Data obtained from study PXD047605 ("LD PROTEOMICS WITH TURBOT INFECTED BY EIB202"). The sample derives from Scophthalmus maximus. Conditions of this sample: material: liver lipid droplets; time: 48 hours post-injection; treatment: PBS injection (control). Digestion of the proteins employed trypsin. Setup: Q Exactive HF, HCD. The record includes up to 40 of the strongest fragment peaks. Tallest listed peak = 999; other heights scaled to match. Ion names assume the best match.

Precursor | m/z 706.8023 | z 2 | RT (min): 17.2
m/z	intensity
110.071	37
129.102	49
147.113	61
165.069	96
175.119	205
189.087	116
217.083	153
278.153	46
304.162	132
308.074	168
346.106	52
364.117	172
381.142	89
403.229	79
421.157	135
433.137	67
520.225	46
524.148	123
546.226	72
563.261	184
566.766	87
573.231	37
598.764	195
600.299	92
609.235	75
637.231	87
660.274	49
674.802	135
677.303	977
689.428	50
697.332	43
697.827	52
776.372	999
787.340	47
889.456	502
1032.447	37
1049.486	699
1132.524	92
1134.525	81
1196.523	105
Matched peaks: 175.119 y1, 189.087 a2, 217.083 b2, 304.162 y2, 308.074 M(+15.99)C(+57.02) internal, 346.106 b3-H2O, 364.117 b3, 403.229 y3, 421.157 M(+15.99)C(+57.02)L internal, 520.225 M(+15.99)C(+57.02)LV internal, 524.148 b4, 563.261 y4, 566.766 y9-CH4SO++, 573.231 b5-CH4SO, 598.764 y9++, 609.235 a5, 637.231 b5, 660.274 y5-NH3, 674.802 prec-CH4SO++, 677.303 y5, 776.372 y6, 889.456 y7, 1049.486 y8, 1132.524 y9-CH4SO, 1196.523 y9
Candidates:
#1 SEM(+15.99)C(+57.02)LVNC(+57.02)VER, almost certain
Mods: oxidation on M3, carbamidomethylation on C4 and carbamidomethylation on C8
Elemental formula: C54H93N17O21S3
Monoisotopic mass: 1411.5894 Da
Explained intensity: 86%
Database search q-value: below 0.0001
Measured neutral mass: 1411.590 Da